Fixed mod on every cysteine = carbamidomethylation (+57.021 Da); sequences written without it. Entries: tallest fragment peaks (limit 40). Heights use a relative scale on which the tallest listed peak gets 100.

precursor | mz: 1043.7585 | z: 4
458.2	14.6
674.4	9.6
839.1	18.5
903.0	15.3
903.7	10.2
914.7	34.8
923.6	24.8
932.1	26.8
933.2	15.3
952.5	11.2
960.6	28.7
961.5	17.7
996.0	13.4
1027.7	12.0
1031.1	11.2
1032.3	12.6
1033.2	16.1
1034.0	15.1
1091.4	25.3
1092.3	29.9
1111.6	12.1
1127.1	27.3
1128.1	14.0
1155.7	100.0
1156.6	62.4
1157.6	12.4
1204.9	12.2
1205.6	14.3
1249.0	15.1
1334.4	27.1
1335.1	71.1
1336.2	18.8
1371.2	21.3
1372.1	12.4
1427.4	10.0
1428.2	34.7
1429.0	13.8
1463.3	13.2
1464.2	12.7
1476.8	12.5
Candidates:
* LGREWSLGANYAGGPFSVGAVYDQSNQTTIATADNKEQR (prob. 0.90)
Mods: none
Molecular formula: C180H275N53O62
Precursor error: +1.3 ppm
Cleavages seen: 7 of 38
Observed mass: 4171.005 Da
Order not shown by the fragments: L1-Y11, A12-G14, P15-V18, G19-A20, V21-D23, Q24-I30, A31-D34, N35-R39
Ion assignments: 674.4 y5, 839.1 b16++ or y15++, 903.0 y16++, 932.1 b18++, 952.5 b9-H2O or y27+++, 960.6 b19++ or y17++, 996.0 b20++, 1032.3 y9, 1091.4 y19++, 1127.1 y20++ or b22++, 1155.7 y21++, 1249.0 y23++ or b24++, 1371.2 y25++, 1463.3 y28++

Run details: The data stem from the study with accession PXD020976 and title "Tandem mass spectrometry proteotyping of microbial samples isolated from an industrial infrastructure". Protein cleavage by trypsin. Instrument used: LTQ Orbitrap. MS2 resolution: low (0.5 m/z tolerance).